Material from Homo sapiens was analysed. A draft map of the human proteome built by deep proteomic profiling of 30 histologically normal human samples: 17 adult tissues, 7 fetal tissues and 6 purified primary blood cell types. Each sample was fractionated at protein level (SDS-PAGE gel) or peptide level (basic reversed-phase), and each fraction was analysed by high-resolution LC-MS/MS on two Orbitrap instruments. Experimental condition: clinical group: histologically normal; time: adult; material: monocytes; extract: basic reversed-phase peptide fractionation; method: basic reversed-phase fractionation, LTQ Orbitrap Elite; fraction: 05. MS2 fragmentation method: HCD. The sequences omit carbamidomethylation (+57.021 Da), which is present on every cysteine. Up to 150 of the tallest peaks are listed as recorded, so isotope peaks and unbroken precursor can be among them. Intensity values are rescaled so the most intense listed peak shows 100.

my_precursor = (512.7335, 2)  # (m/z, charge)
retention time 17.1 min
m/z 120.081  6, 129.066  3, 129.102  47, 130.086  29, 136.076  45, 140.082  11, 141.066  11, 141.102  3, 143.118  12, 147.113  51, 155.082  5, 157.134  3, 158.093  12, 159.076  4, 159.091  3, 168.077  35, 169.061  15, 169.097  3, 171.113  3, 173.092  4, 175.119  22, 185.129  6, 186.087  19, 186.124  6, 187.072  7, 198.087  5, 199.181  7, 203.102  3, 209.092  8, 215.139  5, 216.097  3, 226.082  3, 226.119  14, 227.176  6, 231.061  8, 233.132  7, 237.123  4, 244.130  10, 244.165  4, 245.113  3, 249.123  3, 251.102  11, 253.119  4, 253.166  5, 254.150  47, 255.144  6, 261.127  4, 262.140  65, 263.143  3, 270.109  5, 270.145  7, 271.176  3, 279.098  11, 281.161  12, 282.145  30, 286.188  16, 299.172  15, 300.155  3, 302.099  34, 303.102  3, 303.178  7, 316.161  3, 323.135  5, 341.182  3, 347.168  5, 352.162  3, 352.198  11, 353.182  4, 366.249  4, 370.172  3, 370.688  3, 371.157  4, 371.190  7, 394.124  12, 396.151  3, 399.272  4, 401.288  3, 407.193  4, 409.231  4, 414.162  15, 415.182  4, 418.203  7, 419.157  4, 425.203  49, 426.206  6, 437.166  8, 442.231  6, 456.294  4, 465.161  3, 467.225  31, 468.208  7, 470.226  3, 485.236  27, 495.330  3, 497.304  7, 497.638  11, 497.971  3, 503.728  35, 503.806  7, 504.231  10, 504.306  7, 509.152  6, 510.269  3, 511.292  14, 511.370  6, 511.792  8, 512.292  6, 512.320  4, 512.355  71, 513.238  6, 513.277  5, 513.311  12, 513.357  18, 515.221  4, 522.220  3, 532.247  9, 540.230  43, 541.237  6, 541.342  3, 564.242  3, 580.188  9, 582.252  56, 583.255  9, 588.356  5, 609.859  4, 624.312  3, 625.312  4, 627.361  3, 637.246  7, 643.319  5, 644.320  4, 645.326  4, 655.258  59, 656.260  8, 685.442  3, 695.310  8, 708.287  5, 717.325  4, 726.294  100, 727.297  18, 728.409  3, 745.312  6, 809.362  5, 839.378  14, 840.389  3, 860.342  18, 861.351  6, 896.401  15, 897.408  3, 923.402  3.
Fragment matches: 147.113 y1 +K; 262.140 y2 +D; 425.203 y3 +Y; 540.230 y4 +D; 655.258 y5 +D; 726.294 y6 +A; 839.378 y7 +I; 896.401 y8 +G; 186.087 b2 +QG; 299.172 b3 +I; 485.236 b5 +AD; 129.102 y1-H2O; 130.086 y1-NH3; 244.130 y2-H2O; 245.113 y2-NH3; 407.193 y3-H2O; 522.220 y4-H2O; 637.246 y5-H2O; 708.287 y6-H2O; 168.077 b2-H2O; 169.061 b2-NH3; 281.161 b3-H2O; 282.145 b3-NH3; 352.198 b4-H2O; 353.182 b4-NH3; 467.225 b5-H2O; 468.208 b5-NH3; 582.252 b6-H2O; 745.312 b7-H2O; 860.342 b8-H2O; 158.093 a2; 271.176 a3; 503.728 p-H2O++; 143.118 GI-CO internal; 157.134 IA-CO internal; 159.076 AD-CO internal; 171.113 GI internal; 185.129 IA internal; 187.072 AD internal; 231.061 DD internal; 251.102 DY-CO internal; 279.098 DY internal; 300.155 IAD internal; 302.099 ADD internal; 394.124 DDY internal; 415.182 IADD internal; 465.161 ADDY internal; 509.152 DDYD internal; 136.076 imm(Y); 263.143 y2 13C; 303.102 ADD internal 13C; 426.206 y3 13C; 504.231 p-H2O++ 13C; 541.237 y4 13C; 583.255 b6-H2O 13C; 656.260 y5 13C; 727.297 y6 13C; 840.389 y7 13C; 861.351 b8-H2O 13C; 897.408 y8 13C
Likeliest peptide: QGIADDYDK - 99%
Modified residues: none
Precursor error: +1.5 ppm
Intensity explained: 63%